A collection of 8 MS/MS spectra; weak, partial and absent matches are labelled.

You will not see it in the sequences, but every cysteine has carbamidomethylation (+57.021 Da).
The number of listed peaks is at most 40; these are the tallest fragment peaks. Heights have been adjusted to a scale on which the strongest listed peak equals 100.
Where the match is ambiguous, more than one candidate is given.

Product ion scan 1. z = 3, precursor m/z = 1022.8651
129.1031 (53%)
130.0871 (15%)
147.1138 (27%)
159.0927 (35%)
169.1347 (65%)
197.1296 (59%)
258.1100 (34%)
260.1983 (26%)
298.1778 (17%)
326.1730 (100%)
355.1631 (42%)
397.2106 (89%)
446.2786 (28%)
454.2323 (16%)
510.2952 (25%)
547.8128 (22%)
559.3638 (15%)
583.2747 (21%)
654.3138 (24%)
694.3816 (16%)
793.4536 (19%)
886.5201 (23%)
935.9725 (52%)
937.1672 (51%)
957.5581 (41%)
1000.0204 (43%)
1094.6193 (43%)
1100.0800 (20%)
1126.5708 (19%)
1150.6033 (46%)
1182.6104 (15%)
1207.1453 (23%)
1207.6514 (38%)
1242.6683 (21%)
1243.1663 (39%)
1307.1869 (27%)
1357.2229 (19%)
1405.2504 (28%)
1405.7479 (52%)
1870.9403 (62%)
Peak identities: 326.1730 (internal PVE), 397.2106 (internal PVEA), 169.1347 (internal VP-CO), 1870.9403 (y15), 197.1296 (internal VP), 129.1031 (y1-H2O), 1405.7479 (y24++ isotope), 935.9725 (y15++), 937.1672 (y24+++), 1150.6033 (y19++), 1000.0204 (y16++), 1094.6193 (y9), 355.1631 (b3), 957.5581 (y8), 1243.1663 (y21++ isotope), 1207.6514 (y20++ isotope), 159.0927 (imm W), 258.1100 (b2), 446.2786 (y3), 1405.2504 (y24++), 1307.1869 (y22++), 147.1138 (y1), 260.1983 (y2), 510.2952 (internal PVEAL), 654.3138 (b6), 886.5201 (y7), 1207.1453 (y20++), 547.8128 (y9++), 1242.6683 (y21++), 583.2747 (b5), 1100.0800 (y18++), 454.2323 (b4), 130.0871 (y1-NH3), 559.3638 (y4)
What it could be:
1. [Carbamyl]-DVPVEALTTVKPYCNEIHAQAQLWLK (prob. 85%)

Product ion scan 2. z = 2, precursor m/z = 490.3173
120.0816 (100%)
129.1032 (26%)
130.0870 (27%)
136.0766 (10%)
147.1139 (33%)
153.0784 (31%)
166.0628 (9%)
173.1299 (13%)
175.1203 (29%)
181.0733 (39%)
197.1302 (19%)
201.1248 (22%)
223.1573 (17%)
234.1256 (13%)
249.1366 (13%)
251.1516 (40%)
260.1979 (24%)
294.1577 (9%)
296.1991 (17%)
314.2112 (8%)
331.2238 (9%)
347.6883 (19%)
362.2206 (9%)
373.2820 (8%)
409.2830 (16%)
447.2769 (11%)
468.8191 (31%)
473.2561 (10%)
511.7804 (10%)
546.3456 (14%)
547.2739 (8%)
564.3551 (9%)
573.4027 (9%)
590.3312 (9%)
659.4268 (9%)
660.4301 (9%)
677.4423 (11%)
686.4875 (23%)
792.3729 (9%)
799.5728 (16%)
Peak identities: 181.0733 (b1), 147.1139 (y1), 153.0784 (a1), 130.0870 (y1-NH3), 129.1032 (y1-H2O), 260.1979 (y2), 686.4875 (y6), 296.1991 (internal LTV-H2O), 799.5728 (y7), 573.4027 (y5), 294.1577 (b2), 314.2112 (internal LTV), 373.2820 (y3)
What it could be:
1. [Carbamyl]-HLLTVLLK (prob. 90%)

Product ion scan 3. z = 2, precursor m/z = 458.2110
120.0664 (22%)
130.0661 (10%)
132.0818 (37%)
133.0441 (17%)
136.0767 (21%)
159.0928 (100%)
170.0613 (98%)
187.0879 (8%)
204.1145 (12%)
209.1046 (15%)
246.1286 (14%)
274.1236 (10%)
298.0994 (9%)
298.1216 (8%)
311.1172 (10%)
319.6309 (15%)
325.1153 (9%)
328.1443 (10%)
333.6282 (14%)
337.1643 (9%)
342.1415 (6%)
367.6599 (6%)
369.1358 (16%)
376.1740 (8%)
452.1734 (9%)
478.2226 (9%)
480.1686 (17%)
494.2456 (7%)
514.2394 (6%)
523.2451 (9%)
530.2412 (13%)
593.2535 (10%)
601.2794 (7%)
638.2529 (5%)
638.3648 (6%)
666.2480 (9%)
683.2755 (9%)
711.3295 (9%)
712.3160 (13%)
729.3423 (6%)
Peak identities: 159.0928 (imm W), 120.0664 (y1), 133.0441 (imm C(cam)), 369.1358 (internal AHC), 333.6282 (b5-NH3++), 712.3160 (y6-NH3), 530.2412 (y4), 666.2480 (b5-NH3), 711.3295 (y6-H2O), 683.2755 (b5), 337.1643 (internal QAH), 523.2451 (b4), 298.1216 (b2-NH3), 601.2794 (y5), 729.3423 (y6), 342.1415 (b5++)
What it could be:
1. WQAHCLT (prob. 99%)

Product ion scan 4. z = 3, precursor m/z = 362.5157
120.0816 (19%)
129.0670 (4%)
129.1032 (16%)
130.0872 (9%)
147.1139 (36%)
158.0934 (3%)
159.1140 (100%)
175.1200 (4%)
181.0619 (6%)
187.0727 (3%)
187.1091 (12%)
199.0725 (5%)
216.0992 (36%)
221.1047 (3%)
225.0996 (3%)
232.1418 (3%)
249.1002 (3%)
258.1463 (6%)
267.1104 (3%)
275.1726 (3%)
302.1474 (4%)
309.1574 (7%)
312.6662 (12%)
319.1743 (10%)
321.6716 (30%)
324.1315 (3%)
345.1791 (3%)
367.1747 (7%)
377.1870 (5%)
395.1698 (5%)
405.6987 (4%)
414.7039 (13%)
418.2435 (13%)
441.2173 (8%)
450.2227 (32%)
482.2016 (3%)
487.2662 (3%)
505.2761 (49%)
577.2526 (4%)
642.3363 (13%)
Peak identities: 159.1140 (a2), 505.2761 (y5), 450.2227 (y9++), 321.6716 (y6++), 418.2435 (y4), 642.3363 (y6), 414.7039 (y8++), 187.1091 (b2), 312.6662 (y6-H2O++), 319.1743 (y3), 441.2173 (y9-H2O++), 258.1463 (b3), 377.1870 (y7-H2O++), 395.1698 (internal AGEH), 175.1200 (y1), 405.6987 (y8-H2O++), 129.0670 (internal AG), 302.1474 (y3-NH3), 225.0996 (internal HS), 267.1104 (internal EH), 249.1002 (internal EH-H2O), 324.1315 (internal GEH), 158.0934 (y1-NH3), 187.0727 (internal GE), 232.1418 (y2), 487.2662 (y5-H2O)
What it could be:
1. SVAGEHSVSGR (prob. 99%)

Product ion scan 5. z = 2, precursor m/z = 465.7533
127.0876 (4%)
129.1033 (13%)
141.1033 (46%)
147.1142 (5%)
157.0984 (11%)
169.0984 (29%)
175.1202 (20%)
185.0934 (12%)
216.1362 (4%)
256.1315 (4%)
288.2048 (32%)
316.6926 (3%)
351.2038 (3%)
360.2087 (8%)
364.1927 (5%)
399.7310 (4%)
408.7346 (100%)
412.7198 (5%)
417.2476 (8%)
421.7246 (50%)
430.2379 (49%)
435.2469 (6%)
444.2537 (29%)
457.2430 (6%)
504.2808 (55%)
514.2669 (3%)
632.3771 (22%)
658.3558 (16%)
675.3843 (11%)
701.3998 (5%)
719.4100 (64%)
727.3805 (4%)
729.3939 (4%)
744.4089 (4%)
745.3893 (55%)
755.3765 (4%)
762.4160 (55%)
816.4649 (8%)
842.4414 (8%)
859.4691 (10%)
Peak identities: 762.4160 (y6), 504.2808 (y4), 745.3893 (y6-NH3), 421.7246 (y7-NH3++), 430.2379 (y7++), 141.1033 (a2), 288.2048 (y2), 169.0984 (b2), 175.1202 (y1), 658.3558 (y5-NH3), 185.0934 (internal PS), 157.0984 (internal PS-CO), 675.3843 (y5), 859.4691 (y7), 842.4414 (y7-NH3), 417.2476 (y3), 457.2430 (p-NH3++), 256.1315 (b3), 744.4089 (y6-H2O), 514.2669 (b5)
What it could be:
1. APSK[Carbamyl]SELR (prob. 65%)
2. [Carbamyl]-APSKSELR (prob. 20%)

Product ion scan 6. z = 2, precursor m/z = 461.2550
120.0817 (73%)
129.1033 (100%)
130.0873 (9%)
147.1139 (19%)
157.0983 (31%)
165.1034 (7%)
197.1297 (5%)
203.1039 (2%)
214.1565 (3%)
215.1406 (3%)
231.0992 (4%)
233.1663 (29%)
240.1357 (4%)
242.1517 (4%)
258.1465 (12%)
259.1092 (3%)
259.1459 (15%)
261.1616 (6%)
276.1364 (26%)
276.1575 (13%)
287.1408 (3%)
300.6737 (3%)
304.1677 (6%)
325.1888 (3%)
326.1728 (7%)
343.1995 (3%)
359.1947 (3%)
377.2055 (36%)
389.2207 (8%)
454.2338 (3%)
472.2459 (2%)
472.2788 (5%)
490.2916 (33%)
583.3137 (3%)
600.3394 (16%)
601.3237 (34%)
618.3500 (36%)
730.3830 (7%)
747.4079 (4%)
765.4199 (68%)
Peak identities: 129.1033 (a1), 120.0817 (imm F), 765.4199 (y6), 377.2055 (y3), 618.3500 (y5), 601.3237 (y5-NH3), 490.2916 (y4), 157.0983 (b1), 276.1364 (internal FQ), 147.1139 (y1), 600.3394 (y5-H2O), 276.1575 (y2), 258.1465 (y2-H2O), 130.0873 (y1-NH3), 389.2207 (internal FQL), 304.1677 (b2), 472.2788 (y4-H2O), 197.1297 (internal LT-H2O), 231.0992 (internal TE), 747.4079 (y6-H2O), 242.1517 (internal QL), 214.1565 (internal QL-CO), 325.1888 (internal QLT-H2O), 300.6737 (y5-H2O++), 343.1995 (internal QLT), 359.1947 (y3-H2O), 215.1406 (internal LT), 472.2459 (internal QLTE), 203.1039 (internal TE-CO)
What it could be:
1. [Carbamyl]-LFQLTEK (prob. 80%)

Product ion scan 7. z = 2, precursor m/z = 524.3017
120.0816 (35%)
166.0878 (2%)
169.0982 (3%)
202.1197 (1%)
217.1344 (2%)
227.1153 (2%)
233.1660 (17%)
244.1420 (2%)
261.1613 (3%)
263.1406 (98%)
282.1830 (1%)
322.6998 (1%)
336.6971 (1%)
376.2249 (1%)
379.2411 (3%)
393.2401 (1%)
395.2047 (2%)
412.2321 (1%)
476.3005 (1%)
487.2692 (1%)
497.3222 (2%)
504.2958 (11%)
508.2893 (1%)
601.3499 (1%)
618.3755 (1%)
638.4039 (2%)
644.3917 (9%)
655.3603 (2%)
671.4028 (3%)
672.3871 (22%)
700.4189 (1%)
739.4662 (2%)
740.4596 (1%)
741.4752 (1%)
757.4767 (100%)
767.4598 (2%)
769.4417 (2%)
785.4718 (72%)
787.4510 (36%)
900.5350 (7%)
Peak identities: 757.4767 (a7), 263.1406 (y2), 785.4718 (b7), 787.4510 (y7), 120.0816 (imm F), 672.3871 (b6), 233.1660 (a2), 504.2958 (b4), 644.3917 (a6), 900.5350 (y8), 261.1613 (b2), 169.0982 (internal PA), 655.3603 (b6-NH3), 767.4598 (b7-H2O), 244.1420 (internal SR), 769.4417 (y7-H2O), 166.0878 (y1), 282.1830 (internal PAL), 393.2401 (b7++), 487.2692 (b4-NH3), 412.2321 (internal SRPA), 476.3005 (a4), 376.2249 (y3), 700.4189 (y6), 601.3499 (b5), 336.6971 (b6++)
What it could be:
1. FLSRPALPF (prob. 99%)

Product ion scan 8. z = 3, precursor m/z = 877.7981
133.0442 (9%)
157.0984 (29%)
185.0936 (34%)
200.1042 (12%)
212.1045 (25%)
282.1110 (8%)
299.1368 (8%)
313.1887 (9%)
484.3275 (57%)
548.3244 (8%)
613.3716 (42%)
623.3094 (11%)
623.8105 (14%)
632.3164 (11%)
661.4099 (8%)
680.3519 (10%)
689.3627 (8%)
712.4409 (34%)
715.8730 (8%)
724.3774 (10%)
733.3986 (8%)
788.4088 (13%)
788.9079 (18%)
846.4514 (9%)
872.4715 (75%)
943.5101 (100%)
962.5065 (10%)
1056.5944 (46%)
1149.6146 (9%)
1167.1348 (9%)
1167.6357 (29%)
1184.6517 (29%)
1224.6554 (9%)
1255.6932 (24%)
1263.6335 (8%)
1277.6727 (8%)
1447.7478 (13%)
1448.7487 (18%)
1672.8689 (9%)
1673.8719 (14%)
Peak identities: 943.5101 (y8), 872.4715 (y7), 484.3275 (y4), 1056.5944 (y9), 613.3716 (y5), 712.4409 (y6), 185.0936 (b2), 1184.6517 (y10), 157.0984 (a2), 1167.6357 (y10-NH3), 212.1045 (internal PN), 1255.6932 (y11), 788.9079 (b15++ isotope), 1448.7487 (b14 isotope), 623.8105 (b12-H2O++ isotope), 1673.8719 (y15 isotope), 788.4088 (b15++), 1447.7478 (b14), 200.1042 (internal AQ), 623.3094 (b12-H2O++), 632.3164 (b12++), 724.3774 (b14++), 680.3519 (b13-NH3++), 1672.8689 (y15), 846.4514 (b8), 1167.1348 (y21++), 313.1887 (internal LAQ), 133.0442 (imm C(cam)), 299.1368 (b3), 548.3244 (internal PSLLH), 1263.6335 (b12), 661.4099 (internal PSLLHL), 282.1110 (b3-NH3)
What it could be:
1. SPNPSLLHLCGSLAQLACVEPVRL (prob. 99%)

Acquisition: The protein sample was treated with trypsin for digestion. Fragmentation was carried out by HCD, with Orbitrap Exploris 480 as the instrument.